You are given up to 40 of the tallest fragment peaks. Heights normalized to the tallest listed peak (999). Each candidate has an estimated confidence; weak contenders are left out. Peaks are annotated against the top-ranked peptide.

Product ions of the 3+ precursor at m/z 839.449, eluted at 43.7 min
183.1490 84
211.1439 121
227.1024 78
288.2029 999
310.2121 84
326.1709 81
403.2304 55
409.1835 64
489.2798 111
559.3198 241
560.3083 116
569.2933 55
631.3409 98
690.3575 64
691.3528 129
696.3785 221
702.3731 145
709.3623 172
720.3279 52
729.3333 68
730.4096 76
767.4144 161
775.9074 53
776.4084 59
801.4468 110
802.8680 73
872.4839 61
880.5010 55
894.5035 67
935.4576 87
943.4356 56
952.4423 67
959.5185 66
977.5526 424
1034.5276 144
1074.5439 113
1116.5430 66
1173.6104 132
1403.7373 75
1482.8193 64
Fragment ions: 560.31 is y6; 631.34 is y7 +A; 730.41 is y8 +V; 801.45 is y9 +A; 872.48 is y10 +A; 959.52 is y11 +S; 1074.54 is y12 +D; 1173.61 is y13 +V; 1482.82 is y16 +PLV; 709.36 is b7; 935.46 is b9 +PE; 1034.53 is b10 +V; 691.35 is b7-H2O; 310.21 is internal VPL; 326.17 is internal VPE
Peptide call: GHQVSTVPEVPLVVDSAAVAGDAVAK
Probability correct: 90%
Other candidates: none close
Monoisotopic mass: 2515.3282 Da
Explained intensity: 30%
Bond coverage: 11 of 25
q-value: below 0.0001
Source protein: 60S ribosomal protein L4-like protein (CTHT_0061540, G0SFC3)
Position in protein: 140-165
Neutral mass: 2515.325 Da

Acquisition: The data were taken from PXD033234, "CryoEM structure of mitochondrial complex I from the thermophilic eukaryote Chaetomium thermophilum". The sample was taken from Thermochaetoides thermophila. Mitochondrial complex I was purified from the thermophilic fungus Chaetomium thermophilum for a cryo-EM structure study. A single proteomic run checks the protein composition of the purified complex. Sample conditions: material: purified mitochondrial complex I. Protease used: trypsin. Acquisition details: instrument Orbitrap Fusion Lumos, fragmentation HCD.